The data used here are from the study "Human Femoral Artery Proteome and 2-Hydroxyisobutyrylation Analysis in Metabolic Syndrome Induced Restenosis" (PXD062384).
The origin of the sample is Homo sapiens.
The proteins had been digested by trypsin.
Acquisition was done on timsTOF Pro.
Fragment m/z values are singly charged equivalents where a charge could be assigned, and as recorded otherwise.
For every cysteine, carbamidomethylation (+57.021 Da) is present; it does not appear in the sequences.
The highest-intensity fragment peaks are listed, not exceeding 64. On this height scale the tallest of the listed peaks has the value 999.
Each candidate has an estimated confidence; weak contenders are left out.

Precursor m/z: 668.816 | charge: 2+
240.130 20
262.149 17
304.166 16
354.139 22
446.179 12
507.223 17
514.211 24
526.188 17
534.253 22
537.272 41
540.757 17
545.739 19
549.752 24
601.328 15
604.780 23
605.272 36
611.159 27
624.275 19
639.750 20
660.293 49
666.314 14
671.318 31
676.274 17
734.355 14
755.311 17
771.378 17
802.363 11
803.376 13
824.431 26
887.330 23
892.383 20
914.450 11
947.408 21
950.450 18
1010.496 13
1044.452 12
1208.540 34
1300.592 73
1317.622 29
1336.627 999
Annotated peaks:
b2-H2O 240.13
b4 534.25
y4 537.27
y9++ 604.78
precursor-NH3++ 660.29
y5 666.31
b5 671.32
y6 803.38
y7 950.45
y9 1208.54
precursor 1336.63
Proposed peptide: KEEFHEQSFR
Conf.: probable
Could also be: -
Chemical formula: C59H85N17O19 | Bonds covered: 5 of 9 | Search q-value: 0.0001 | Source protein: Factor VII-activating protease (HABP2, Q14520) | Species: Homo sapiens | Precursor neutral mass: 1335.617 Da | Order not fixed by the main ion series: Q7-R10